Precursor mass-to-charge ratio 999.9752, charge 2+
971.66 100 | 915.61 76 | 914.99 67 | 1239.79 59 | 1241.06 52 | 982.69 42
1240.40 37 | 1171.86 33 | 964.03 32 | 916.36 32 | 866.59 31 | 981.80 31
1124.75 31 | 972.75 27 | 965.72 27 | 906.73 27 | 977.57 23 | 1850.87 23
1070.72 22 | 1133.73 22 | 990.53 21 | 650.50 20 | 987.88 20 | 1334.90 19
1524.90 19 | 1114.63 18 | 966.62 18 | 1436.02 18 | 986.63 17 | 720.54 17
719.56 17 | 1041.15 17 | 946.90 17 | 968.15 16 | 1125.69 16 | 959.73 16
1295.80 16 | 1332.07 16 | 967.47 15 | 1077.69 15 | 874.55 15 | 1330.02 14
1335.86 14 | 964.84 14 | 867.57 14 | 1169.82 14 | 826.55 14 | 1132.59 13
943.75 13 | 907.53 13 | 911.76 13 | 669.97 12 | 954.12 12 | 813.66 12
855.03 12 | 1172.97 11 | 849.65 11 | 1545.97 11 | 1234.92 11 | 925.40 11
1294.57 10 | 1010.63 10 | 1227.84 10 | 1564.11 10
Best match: SSNFQTYTVGTYTISSSR
Estimated confidence: 90%
Elemental formula: C86H131N23O32
Calculated mass: 1997.9330 Da
Matched intensity: 19%
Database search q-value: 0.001
Organism: Selaginella moellendorffii
Explained peaks: y6 at 650.50, y7 at 813.66, y9 at 971.66, y9+i at 972.75, b9-H2O at 1010.63, y10 at 1070.72, y11 at 1171.86, y11+i at 1172.97, y12 at 1334.90, y12+i at 1335.86

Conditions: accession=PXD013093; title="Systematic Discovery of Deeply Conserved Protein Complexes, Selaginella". Sample organism: Selaginella moellendorffii. The sample: run type: fraction series; material: green tissue; extract: native protein extract, size exclusion chromatography; fraction: SEC fraction 33. For digestion, trypsin was used. The instrument used was Orbitrap Fusion Lumos. Expect fragment mass errors of up to 0.5 m/z.